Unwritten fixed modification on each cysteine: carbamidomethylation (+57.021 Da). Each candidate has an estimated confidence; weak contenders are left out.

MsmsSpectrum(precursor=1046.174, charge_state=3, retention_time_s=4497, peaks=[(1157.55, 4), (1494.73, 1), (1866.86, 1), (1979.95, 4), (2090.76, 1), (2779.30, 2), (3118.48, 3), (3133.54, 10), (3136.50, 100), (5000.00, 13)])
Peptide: DDKLTWNEELLHGEWIPGSTAGGSGQPNK
Reliability: possible
Annotated peaks:
| m/z | ion |
|---|---|
| 1157.55 | y13 |
| 1494.73 | b12 |
| 1866.86 | b15 |
| 1979.95 | b16 |
| 2779.30 | b26 |
| 3136.50 | precursor |

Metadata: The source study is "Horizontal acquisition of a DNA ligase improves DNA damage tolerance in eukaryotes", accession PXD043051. Taxon: Adineta vaga. Proteolysis: trypsin. The data come from timsTOF Pro.